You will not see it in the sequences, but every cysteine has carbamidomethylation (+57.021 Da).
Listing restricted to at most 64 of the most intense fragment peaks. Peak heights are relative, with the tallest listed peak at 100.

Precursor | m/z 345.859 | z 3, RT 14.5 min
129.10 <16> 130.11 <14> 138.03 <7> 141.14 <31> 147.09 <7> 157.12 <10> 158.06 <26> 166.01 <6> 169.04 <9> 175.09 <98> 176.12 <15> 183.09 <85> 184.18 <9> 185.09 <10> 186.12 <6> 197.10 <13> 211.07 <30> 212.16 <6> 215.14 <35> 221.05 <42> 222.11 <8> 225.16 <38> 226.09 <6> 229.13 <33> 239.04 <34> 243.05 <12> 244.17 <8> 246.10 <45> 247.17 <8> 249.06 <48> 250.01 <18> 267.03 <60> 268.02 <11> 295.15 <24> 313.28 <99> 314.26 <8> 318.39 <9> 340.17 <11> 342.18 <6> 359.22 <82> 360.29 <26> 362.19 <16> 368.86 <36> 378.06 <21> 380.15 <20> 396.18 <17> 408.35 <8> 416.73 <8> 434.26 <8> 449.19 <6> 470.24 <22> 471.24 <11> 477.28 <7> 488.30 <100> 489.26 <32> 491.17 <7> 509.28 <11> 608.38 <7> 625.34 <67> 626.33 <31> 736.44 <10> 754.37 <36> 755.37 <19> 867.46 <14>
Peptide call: APLEHELAR, 99%
Formula: C45H74N14O14
Intensity explained: 52%
Bonds covered: 7 of 8
Source protein: Chloride intracellular channel protein 3 (CLIC3, A0A287A988)
Position in protein: 145-153
Taxon: Sus scrofa
Neutral mass: 1034.555 Da
Stretches of unproven order: A1-P2
What each peak is:
- a2, 141.14
- y1-H2O, 157.12
- y1-NH3, 158.06
- b2, 169.04
- y1, 175.09
- b4-H2O^2+, 197.10
- y2, 246.10
- y5^2+, 313.28
- precursor-H2O^3+, 340.17
- y3-NH3, 342.18
- y3, 359.22
- y3 isotope, 360.29
- y6^2+, 378.06
- b7^2+, 396.18
- y7^2+, 434.26
- y4-H2O, 470.24
- y4, 488.30
- y4 isotope, 489.26
- y5-NH3, 608.38
- y5, 625.34
- y5 isotope, 626.33
- y6, 754.37
- y6 isotope, 755.37
- y7, 867.46

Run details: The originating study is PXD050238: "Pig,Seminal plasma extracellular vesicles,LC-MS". The sample was taken from Sus scrofa domesticus. Proteomics of seminal plasma extracellular vesicles from boars with extremely high or low sperm motility, to find protein biomarkers related to sperm motility. Twelve boars were studied, six per motility group. Sample conditions: strain: Yorkshire; material: seminal plasma extracellular vesicles; extract: ultracentrifugation-isolated vesicles, urea lysis, FASP trypsin digest. The peptides result from digestion with trypsin. The measurements used Orbitrap Fusion as the mass spectrometer and HCD for fragmentation. Fragment tolerance: 0.5 m/z.